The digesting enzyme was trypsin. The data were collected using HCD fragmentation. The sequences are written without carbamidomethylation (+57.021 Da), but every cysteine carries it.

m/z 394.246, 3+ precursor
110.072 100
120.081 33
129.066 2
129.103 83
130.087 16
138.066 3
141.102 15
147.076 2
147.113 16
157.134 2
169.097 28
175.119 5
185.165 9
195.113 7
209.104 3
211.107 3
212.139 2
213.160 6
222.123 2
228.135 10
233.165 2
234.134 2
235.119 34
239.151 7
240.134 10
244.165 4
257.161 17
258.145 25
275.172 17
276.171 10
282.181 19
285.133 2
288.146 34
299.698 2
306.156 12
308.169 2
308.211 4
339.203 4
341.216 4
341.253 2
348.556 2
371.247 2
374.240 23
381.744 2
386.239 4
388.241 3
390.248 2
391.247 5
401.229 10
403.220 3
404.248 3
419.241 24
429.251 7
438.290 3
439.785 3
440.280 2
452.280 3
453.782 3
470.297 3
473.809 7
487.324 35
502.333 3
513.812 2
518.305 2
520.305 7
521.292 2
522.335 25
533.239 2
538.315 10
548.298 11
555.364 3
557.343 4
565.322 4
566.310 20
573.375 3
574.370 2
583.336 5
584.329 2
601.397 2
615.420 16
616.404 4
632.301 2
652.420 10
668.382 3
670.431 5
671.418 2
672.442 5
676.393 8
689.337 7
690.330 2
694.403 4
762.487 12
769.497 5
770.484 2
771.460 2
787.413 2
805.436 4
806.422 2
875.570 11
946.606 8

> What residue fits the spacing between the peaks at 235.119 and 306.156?
Subtraction gives 71.037, which matches the residue mass of alanine (A) (71.037).

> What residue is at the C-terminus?
That is lysine (K).

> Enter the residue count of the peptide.
11 amino acid residues.

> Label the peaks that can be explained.
y1 = 147.113 | y5 = 487.324 | y5(2+) = 244.165 | y6 = 615.420 | y6(2+) = 308.211 | y7 = 762.487 | y7(2+) = 381.744 | y8 = 875.570 | y8(2+) = 438.290 | y9 = 946.606 | y9(2+) = 473.809 | y10(2+) = 522.335 | y10(3+) = 348.556 | b2 = 235.119 | b3 = 306.156 | b4 = 419.241 | b5 = 566.310 | b6 = 694.403 | y1-18 = 129.103 | y1-17 = 130.087 | y5-17 = 470.297 | y6-17(2+) = 299.698 | b3-18 = 288.146 | b4-18 = 401.229 | b5-18 = 548.298 | b6-18 = 676.393 | a4 = 391.247 | a5 = 538.315 | precursor-18(3+) = 388.241 | int PA-28 = 141.102 | int PA = 169.097 | int FK = 276.171 | int PAL = 282.181 | int AIGV = 341.216 | int PALF = 429.251 | int PALFK = 557.343 | imm. H = 110.072 | imm. F = 120.081

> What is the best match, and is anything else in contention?
HPALFKAIGVK - 90%; else HPALFKIAGVK - 5%
These differ by one swap of neighbours.